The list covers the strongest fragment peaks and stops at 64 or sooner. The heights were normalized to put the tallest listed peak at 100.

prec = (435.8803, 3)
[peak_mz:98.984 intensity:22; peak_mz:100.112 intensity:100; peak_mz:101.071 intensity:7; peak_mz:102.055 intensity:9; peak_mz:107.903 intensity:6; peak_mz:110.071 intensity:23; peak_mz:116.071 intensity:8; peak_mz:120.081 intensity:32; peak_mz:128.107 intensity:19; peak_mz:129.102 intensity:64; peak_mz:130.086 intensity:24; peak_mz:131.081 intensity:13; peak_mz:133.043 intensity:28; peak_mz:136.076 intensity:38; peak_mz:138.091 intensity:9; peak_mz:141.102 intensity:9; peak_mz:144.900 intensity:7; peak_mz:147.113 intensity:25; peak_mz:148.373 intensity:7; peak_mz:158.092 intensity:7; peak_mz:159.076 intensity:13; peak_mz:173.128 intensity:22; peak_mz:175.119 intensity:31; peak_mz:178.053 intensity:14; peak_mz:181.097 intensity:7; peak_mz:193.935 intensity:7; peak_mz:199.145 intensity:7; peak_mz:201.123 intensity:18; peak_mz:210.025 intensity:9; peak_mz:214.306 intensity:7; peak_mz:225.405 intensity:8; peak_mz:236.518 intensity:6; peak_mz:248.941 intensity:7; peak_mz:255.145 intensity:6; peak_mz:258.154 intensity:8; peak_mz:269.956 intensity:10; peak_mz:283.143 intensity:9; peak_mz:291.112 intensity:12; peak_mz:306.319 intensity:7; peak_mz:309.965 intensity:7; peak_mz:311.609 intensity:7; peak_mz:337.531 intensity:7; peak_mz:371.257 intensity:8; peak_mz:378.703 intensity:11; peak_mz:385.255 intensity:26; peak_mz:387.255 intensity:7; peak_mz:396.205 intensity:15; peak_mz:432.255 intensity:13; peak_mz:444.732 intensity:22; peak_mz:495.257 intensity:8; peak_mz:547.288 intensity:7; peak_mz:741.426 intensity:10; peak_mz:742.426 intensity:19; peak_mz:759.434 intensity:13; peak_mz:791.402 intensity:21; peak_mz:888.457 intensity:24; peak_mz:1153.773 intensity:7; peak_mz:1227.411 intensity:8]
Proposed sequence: VTGC(cam)PPFDERK [near certain]
PTMs: carbamidomethylation on C4
Calculated mass: 1304.6183 Da
Backbone bonds with an ion: 6 of 10
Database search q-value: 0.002
From protein: von Willebrand factor (Vwf, F1M957)
Protein's organism: Rattus norvegicus
Residues whose order the peaks leave open: V1-T2, G3-C4, P6-F7, E9-R10
Fragment annotation: 147.113: y1, 432.255: y3, 547.288: y4, 791.402: y6, 396.205: y6^2+, 888.457: y7, 444.732: y7^2+, 201.123: b2, 129.102: y1-H2O, 130.086: y1-NH3, 173.128: a2, 102.055: Imm-E, 120.081: Imm-F, 133.043: Imm-C(cam)

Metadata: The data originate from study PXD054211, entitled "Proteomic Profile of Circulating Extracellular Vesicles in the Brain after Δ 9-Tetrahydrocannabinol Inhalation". Organism of origin: Rattus norvegicus. Recorded for this sample: strain: Wistar; material: cerebrospinal fluid extracellular vesicles; extract: size-exclusion EV isolation, RIPA lysis, tryptic digest. Proteolysis was carried out with trypsin. Spectrometer: Q Exactive HF-X.